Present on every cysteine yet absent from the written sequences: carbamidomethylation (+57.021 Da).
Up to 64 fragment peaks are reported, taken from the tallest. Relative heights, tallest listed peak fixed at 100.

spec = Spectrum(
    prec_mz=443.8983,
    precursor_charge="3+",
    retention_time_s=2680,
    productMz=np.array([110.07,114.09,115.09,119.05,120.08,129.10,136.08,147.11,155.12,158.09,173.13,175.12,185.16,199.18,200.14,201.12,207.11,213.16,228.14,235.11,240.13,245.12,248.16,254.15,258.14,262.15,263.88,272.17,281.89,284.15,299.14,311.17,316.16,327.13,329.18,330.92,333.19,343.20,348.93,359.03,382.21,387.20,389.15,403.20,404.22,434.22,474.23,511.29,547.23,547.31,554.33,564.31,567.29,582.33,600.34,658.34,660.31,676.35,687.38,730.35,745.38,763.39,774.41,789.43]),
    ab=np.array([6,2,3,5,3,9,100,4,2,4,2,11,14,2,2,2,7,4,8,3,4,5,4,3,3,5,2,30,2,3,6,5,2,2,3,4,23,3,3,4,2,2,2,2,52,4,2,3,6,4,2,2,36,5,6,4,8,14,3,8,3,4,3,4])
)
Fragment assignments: 175.12 [y1], 262.15 [y2], 333.19 [y3], 404.22 [y4], 567.29 [y5], 284.15 [y5 2+], 730.35 [y6], 258.14 [b2], 329.18 [b3], 600.34 [b6], 763.39 [b7], 382.21 [b7 2+], 158.09 [y1-NH3], 245.12 [y2-NH3], 316.16 [y3-NH3], 387.20 [y4-NH3], 240.13 [b2-H2O], 311.17 [b3-H2O], 511.29 [b5-H2O], 582.33 [b6-H2O], 745.38 [b7-H2O], 173.13 [int(SL-CO)], 200.14 [int(KA)], 201.12 [int(SL)], 207.11 [int(AY-CO)], 235.11 [int(AY)], 343.20 [int(ASLA)], 136.08 [immonium Y]
Assignment: EKASLAYYAASR
Chance of being right: 0.99
PTMs: none
Molecular formula: C59H92N16O19
Calculated monoisotopic mass: 1328.6725 Da
Explained intensity: 63%
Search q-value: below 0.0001
Protein's organism: Bacillus atrophaeus
Likely co-fragmented peptide: VIEIGETK, 2+, precursor 444.76. Ions: 147.11 [y1], 213.16 [b2], 248.16 [y2], 434.22 [y4], 547.31 [y5], 676.35 [y6], 789.43 [y7]

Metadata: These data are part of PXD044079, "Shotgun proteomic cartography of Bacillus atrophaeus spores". The sample was prepared from Bacillus atrophaeus ATCC 9372. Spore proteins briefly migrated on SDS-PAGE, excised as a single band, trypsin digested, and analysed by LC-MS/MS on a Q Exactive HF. The sample: strain: ATCC 9372; material: spores; extract: SDS-PAGE single band, trypsin digest. Peptides were generated by digestion with trypsin. Which instrument? Q Exactive HF.